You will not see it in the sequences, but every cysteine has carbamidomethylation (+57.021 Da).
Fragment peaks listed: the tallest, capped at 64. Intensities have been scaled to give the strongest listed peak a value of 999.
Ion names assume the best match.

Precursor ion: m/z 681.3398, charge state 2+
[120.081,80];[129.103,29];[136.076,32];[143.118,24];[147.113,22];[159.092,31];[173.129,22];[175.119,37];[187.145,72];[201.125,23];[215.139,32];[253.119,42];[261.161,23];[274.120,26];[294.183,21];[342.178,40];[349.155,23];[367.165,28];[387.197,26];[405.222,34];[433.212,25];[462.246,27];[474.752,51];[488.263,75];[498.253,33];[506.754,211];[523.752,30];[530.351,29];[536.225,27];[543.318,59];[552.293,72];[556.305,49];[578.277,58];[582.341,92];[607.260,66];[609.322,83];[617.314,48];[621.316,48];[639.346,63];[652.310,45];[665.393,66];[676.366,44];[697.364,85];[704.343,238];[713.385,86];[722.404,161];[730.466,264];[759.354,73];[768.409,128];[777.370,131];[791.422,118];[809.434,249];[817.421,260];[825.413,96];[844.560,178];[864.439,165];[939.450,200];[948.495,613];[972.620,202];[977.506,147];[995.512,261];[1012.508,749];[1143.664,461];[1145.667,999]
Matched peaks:
| m/z | ion |
|---|---|
| 120.08 | immonium F |
| 143.12 | a2 |
| 159.09 | immonium W |
| 253.12 | y2 |
| 349.16 | y3-H2O |
| 367.17 | y3 |
| 405.22 | b4 |
| 462.25 | b5 |
| 498.25 | b9 2+ |
| 609.32 | b6 |
| 722.40 | b7 |
| 791.42 | b8-H2O |
| 809.43 | b8 |
| 939.45 | y8-H2O |
| 977.51 | b9-H2O |
| 995.51 | b9 |
Rank 1: GIPHGFLSWNSF
Probability: 99%
Modifications: none
Formula: C66H88N16O16
Precursor mass error: +6.3 ppm
Bond coverage: 7 of 11
Protein: Putative transmembrane protein (BN1205_053110, V4ZCD6)
Position in protein: 176-187
Observed mass: 1360.665 Da
Cleavage: one end was not made by the enzyme
Residues whose order the peaks leave open: G1-H4, S11-F12

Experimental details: Species in the dataset: Homo sapiens and Toxoplasma gondii RH. Sample details: strain: RH AP2XII-1 mAID / AP2XI-2 mAID; material: infected human foreskin fibroblast cells; genotype: AP2XII-1 and AP2XI-2 conditional double knockdown (auxin-inducible degron); treatment: indole-3-acetic acid (AP2 depletion); time: 48 h; medium: DMEM with 10% fetal bovine serum. Proteolysis: trypsin. Mass spectrometer: Q Exactive HF.